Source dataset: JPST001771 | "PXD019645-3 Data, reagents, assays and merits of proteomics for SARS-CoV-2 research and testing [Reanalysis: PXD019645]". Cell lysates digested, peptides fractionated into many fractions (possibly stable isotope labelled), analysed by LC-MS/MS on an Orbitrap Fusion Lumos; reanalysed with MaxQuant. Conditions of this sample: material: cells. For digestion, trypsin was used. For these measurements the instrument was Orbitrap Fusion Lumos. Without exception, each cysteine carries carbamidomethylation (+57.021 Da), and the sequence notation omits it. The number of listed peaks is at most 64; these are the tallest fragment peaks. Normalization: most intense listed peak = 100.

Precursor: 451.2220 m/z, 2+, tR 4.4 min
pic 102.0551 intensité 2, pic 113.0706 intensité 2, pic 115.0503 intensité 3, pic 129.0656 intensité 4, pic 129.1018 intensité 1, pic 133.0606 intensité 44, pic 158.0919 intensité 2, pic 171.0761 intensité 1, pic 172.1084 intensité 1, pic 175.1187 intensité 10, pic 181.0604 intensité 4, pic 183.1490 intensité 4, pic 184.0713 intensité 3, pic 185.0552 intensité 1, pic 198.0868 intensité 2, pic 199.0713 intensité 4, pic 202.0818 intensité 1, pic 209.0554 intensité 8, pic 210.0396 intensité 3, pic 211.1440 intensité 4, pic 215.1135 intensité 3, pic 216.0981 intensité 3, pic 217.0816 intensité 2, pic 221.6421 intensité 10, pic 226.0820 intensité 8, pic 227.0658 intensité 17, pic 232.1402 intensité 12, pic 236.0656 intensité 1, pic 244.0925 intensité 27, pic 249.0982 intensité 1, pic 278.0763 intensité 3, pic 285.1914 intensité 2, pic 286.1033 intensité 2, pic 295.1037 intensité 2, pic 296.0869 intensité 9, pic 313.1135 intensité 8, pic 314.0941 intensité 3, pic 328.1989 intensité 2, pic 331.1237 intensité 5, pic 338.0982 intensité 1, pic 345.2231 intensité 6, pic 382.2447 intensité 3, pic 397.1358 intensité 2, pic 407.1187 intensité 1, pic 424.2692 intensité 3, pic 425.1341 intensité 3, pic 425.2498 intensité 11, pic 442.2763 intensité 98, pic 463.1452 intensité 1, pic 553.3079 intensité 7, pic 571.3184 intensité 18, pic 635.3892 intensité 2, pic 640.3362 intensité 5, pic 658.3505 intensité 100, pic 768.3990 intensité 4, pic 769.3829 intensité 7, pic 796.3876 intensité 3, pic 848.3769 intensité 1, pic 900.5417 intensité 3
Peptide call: DQSEPLGR (0.99)
Chemical formula: C36H60N12O15
Precursor error: -0.7 ppm
Share of listed intensity explained: 77%
Bond coverage: 6 of 7
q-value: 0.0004
Residues whose order the peaks leave open: D1-Q2
Labelled peaks: 102.0551 is immonium E, 158.0919 is y1-17, 175.1187 is y1, 183.1490 is internal PL-28, 199.0713 is internal SE-18, 211.1440 is internal PL, 215.1135 is y2-17, 216.0981 is a2, 217.0816 is internal SE, 221.6421 is y4^2+, 226.0820 is b2-18, 227.0658 is b2-17, 232.1402 is y2, 244.0925 is b2, 313.1135 is b3-18, 314.0941 is b3-17, 328.1989 is y3-17, 331.1237 is b3, 345.2231 is y3, 424.2692 is y4-18, 425.2498 is y4-17, 442.2763 is y4, 553.3079 is y5-18, 571.3184 is y5, 640.3362 is y6-18, 658.3505 is y6, 768.3990 is y7-18, 769.3829 is y7-17